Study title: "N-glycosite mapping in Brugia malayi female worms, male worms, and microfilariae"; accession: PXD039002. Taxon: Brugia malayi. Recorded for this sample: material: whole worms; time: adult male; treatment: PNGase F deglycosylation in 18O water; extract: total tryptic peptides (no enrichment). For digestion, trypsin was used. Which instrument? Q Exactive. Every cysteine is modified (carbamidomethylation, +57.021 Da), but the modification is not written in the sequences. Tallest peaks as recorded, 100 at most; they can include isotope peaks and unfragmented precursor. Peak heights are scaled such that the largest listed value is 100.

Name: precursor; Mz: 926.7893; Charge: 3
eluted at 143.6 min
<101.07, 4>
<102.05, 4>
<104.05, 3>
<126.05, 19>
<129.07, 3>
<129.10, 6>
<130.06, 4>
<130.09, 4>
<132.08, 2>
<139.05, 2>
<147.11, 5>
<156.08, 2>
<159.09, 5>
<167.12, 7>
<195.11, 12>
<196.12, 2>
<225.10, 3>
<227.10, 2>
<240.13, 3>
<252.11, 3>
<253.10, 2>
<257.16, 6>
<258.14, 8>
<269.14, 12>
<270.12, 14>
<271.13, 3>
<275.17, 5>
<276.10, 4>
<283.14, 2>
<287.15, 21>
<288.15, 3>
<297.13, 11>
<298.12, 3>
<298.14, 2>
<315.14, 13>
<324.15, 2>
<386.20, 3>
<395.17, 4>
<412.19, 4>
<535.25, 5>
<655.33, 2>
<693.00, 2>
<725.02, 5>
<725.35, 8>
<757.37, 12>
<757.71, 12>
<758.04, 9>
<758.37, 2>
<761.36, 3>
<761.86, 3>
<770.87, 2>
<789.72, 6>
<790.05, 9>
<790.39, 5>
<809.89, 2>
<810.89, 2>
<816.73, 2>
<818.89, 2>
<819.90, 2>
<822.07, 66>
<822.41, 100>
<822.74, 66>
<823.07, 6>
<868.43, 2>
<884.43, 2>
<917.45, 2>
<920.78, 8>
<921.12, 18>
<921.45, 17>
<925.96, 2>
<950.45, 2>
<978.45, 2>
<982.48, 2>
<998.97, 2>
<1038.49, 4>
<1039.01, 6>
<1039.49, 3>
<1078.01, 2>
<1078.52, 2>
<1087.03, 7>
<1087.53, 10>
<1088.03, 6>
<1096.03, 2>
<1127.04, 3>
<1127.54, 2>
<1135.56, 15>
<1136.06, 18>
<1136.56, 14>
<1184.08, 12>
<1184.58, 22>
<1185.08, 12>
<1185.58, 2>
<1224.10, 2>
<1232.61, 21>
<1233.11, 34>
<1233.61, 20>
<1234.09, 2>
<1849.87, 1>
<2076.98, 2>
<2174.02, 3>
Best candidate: QWPPPPPEYRPVVEQNETVMEQK (prob. 90%)
Calculated mass: 2777.3483 Da
Bond coverage: 9 of 22
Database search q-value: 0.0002
From protein: Bm6544 (Bm6544, A0A0I9N4S2)
Species: Brugia malayi
Measured neutral mass: 2777.346 Da
Residues the ladder does not order: Q1-W2, P7-Q15, N16-V19, M20-E21
Ions assigned: 822.41 = y21^3 isotope, 822.07 = y21^3, 822.74 = y21^3 2nd isotope, 1233.11 = y21^2 isotope, 1184.58 = y20^2 isotope, 287.15 = a2, 1232.61 = y21^2, 1233.61 = y21^2 2nd isotope, 1136.06 = y19^2 isotope, 921.12 = precursor-NH3^3, 921.45 = precursor-NH3^3 isotope, 1135.56 = y19^2, 1136.56 = y19^2 2nd isotope, 315.14 = b2, 1184.08 = y20^2, 1185.08 = y20^2 2nd isotope, 195.11 = internal PP, 297.13 = b2-H2O, 1087.53 = y18^2 isotope, 790.05 = y20^3 isotope, 920.78 = precursor-H2O^3, 258.14 = y2-NH3, 1087.03 = y18^2, 167.12 = internal PP-CO, 789.72 = y20^3, 129.10 = y1-H2O, 1088.03 = y18^2 2nd isotope, 823.07 = y21^3 3rd isotope, 1039.01 = y17^2 isotope, 257.16 = y2-H2O, 159.09 = Imm-W, 535.25 = y4, 275.17 = y2, 790.39 = y20^3 2nd isotope, 147.11 = y1, 395.17 = b3-NH3, 1038.49 = y17^2, 102.05 = Imm-E, 130.09 = y1-NH3, 412.19 = b3, 101.07 = a1, 386.20 = y3-H2O, 298.12 = b2-NH3, 1127.04 = y19-NH3^2, 288.15 = a2 isotope, 104.05 = Imm-M, 298.14 = b2-H2O isotope, 227.10 = internal PE, 978.45 = y8, 1127.54 = y19-NH3^2 isotope, 1185.58 = y20^2 3rd isotope, 1078.52 = y18-H2O^2 isotope, 196.12 = internal PP isotope, 324.15 = internal PPE, 1078.01 = y18-H2O^2